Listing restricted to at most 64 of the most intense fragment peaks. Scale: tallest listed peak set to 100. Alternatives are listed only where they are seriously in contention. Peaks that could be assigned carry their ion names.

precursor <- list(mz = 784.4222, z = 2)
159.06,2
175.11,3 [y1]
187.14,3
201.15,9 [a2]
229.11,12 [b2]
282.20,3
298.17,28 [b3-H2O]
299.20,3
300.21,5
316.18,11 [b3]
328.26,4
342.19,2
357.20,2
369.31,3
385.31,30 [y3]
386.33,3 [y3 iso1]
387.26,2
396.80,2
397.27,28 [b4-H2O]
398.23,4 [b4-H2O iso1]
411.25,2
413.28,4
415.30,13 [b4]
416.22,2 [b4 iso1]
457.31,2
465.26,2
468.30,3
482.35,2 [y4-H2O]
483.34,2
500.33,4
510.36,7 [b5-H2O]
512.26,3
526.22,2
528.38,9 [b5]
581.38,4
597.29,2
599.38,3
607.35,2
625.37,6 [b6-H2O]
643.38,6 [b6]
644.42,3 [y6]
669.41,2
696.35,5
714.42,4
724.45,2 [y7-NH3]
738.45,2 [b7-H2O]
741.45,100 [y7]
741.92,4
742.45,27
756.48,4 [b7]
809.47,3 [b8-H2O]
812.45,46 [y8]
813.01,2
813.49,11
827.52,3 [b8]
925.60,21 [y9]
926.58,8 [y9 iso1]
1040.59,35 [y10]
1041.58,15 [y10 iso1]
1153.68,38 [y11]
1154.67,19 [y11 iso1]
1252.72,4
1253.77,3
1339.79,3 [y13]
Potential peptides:
1) DLSVLDLAPGSDPIR (prob. 99%)
Intensity explained: 79%
Bonds covered: 10 of 14
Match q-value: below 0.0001
Protein match: Large ribosomal subunit protein uL4 (rpl4, A9A5J3)

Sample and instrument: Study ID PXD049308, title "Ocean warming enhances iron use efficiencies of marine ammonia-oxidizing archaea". This one is from Nitrosopumilus maritimus SCM1. Conditions of this sample: strain: SCM1; material: whole cells; medium: trace metal clean medium with 1 mM ammonia. The proteins were cleaved with trypsin. Spectrometer: Orbitrap Fusion. Fragment m/z values are accurate only to about 0.5.